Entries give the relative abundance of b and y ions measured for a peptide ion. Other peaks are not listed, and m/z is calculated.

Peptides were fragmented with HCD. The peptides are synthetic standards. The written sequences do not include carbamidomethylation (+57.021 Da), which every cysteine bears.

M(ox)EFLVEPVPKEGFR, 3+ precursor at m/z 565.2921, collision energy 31
1157.63(94) = y(10);1058.56(142) = y(9);929.52(494) = y(8);832.47(102) = y(7);
765.35(127) = b(6);733.40(999) = y(6);709.40(208) = y(12)^2;635.86(219) = y(11)^2;
579.32(192) = y(10)^2;537.24(38) = b(4);529.79(84) = y(9)^2;508.25(182) = y(4);
465.26(429) = y(8)^2;424.15(270) = b(3);379.21(99) = y(3);367.20(579) = y(6)^2;
277.09(210) = b(2);175.12(151) = y(1)

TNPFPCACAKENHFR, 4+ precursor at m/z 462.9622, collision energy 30
1132.53(78) = y(9);1061.49(59) = y(8);901.46(68) = y(7);830.43(62) = y(6);
768.85(99) = y(12)^2;702.33(146) = y(5);695.31(999) = y(11)^2;646.78(273) = y(10)^2;
638.78(43) = b(11)^2;573.29(111) = y(4);566.77(205) = y(9)^2;545.25(19) = y(13)^3;
531.25(89) = y(8)^2;512.90(51) = y(12)^3;463.88(618) = y(11)^3;459.25(23) = y(3);
451.24(39) = y(7)^2;415.72(20) = y(6)^2;322.19(57) = y(2);230.13(18) = y(3)^2;
216.10(300) = b(2);175.12(79) = y(1)

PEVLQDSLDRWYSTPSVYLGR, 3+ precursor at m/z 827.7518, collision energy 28
1690.81(32) = b(14);1328.66(48) = y(11);1192.60(268) = y(20)^2;1142.58(97) = y(10);
1128.08(762) = y(19)^2;1078.54(872) = y(18)^2;1022.00(737) = y(17)^2;997.48(59) = b(9);
987.48(30) = b(17)^2;979.52(286) = y(9);957.97(515) = y(16)^2;900.46(442) = y(15)^2;
892.49(113) = y(8);856.94(80) = y(14)^2;845.91(62) = b(14)^2;800.40(120) = y(13)^2;
795.38(75) = b(13)^2;791.44(498) = y(7);751.87(105) = b(12)^2;742.89(209) = y(12)^2;
694.39(59) = y(6);682.34(110) = b(6);670.34(135) = b(11)^2;607.36(25) = y(5);
577.30(135) = b(10)^2;567.31(94) = b(5);508.29(73) = y(4);446.75(31) = y(8)^2;
439.26(197) = b(4);396.22(220) = y(7)^2;345.22(22) = y(3);326.17(821) = b(3);
232.14(23) = y(2);227.10(999) = b(2);175.12(60) = y(1)

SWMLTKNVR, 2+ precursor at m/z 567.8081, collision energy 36
861.50(883) = y(7);730.46(818) = y(6);617.37(666) = y(5);524.29(52) = y(8)^2;
516.33(211) = y(4);431.25(172) = y(7)^2;405.16(89) = b(3);388.23(78) = y(3);
309.19(43) = y(5)^2;274.12(999) = b(2);175.12(424) = y(1)

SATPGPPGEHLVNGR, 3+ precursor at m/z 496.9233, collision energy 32
1132.59(17) = y(11);978.51(295) = y(9);881.46(71) = y(8);695.39(67) = y(6);
665.85(45) = y(13)^2;665.33(19) = b(8);615.32(539) = y(12)^2;566.80(549) = y(11)^2;
558.34(120) = y(5);538.29(999) = y(10)^2;489.76(320) = y(9)^2;445.25(164) = y(4);
441.23(38) = y(8)^2;348.20(50) = y(6)^2;346.18(85) = y(3);260.12(107) = b(3);
175.12(47) = y(1);159.08(228) = b(2)

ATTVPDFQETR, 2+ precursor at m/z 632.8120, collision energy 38
1092.53(48) = y(9);991.48(48) = y(8);892.42(999) = y(7);795.36(133) = y(6);
680.34(495) = y(5);533.27(43) = y(4);446.71(56) = y(7)^2;405.21(22) = y(3);
276.17(170) = y(2);274.14(31) = b(3);175.12(80) = y(1);173.09(44) = b(2)

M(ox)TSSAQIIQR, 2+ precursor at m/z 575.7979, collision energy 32
1003.55(251) = y(9);902.51(999) = y(8);815.47(745) = y(7);728.44(605) = y(6);
657.40(466) = y(5);622.25(20) = b(6);529.35(399) = y(4);423.15(28) = b(4);
416.26(393) = y(3);336.12(55) = b(3);303.18(236) = y(2);249.09(526) = b(2);
175.12(205) = y(1)

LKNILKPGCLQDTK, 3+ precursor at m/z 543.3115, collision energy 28
1159.61(29) = y(10);1046.53(39) = y(9);1024.60(5) = b(9);918.43(283) = y(8);
821.38(15) = y(7);764.36(15) = y(6);757.92(69) = y(13)^2;741.41(11) = b(13)^2;
710.49(27) = b(6);693.87(999) = y(12)^2;690.89(221) = b(12)^2;636.85(123) = y(11)^2;
633.37(7) = b(11)^2;604.33(9) = y(5);582.40(42) = b(5);580.31(110) = y(10)^2;
523.77(58) = y(9)^2;512.80(5) = b(9)^2;491.25(12) = y(4);469.31(53) = b(4);
459.72(112) = y(8)^2;404.28(3) = b(7)^2;363.19(10) = y(3);356.23(62) = b(3);
355.75(4) = b(6)^2;248.16(339) = y(2);242.19(257) = b(2);147.11(31) = y(1)

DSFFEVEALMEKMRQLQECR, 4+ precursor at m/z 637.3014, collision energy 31
1025.50(347) = y(16)^2;960.98(999) = y(15)^2;911.44(716) = y(14)^2;846.92(623) = y(13)^2;
811.40(746) = y(12)^2;754.86(455) = y(11)^2;733.02(802) = y(17)^3;689.34(394) = y(10)^2;
684.00(506) = y(16)^3;640.99(473) = y(15)^3;607.96(248) = y(14)^3;350.13(236) = b(3);
203.07(282) = b(2)

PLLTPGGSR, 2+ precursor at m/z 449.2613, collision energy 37
800.46(389) = y(8);687.38(935) = y(7);574.29(435) = y(6);473.25(999) = y(5);
425.28(28) = b(4);376.19(87) = y(4);324.23(118) = b(3);319.17(29) = y(3);
287.65(4) = y(6)^2;262.15(16) = y(2);237.13(102) = y(5)^2;211.14(809) = b(2);
175.12(130) = y(1)

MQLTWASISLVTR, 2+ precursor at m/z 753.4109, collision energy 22
1246.72(999) = y(11);1133.63(808) = y(10);1032.58(668) = y(9);846.50(892) = y(8);
775.47(925) = y(7);731.35(145) = b(6);575.35(187) = y(5);474.24(256) = b(4);
373.19(555) = b(3);276.17(145) = y(2);260.11(829) = b(2)

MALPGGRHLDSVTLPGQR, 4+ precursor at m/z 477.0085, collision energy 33
933.51(9) = b(9);795.43(21) = y(15)^2;746.90(19) = y(14)^2;724.89(7) = b(14)^2;
671.38(97) = y(6);668.35(32) = b(13)^2;617.82(35) = b(12)^2;570.34(59) = y(5);
568.29(111) = b(11)^2;524.77(42) = b(10)^2;467.26(32) = b(9)^2;457.25(999) = y(4);
360.20(209) = y(3);342.19(7) = b(7)^2;316.17(114) = b(3);303.18(27) = y(2);
229.13(439) = y(4)^2;203.08(276) = b(2);175.12(147) = y(1)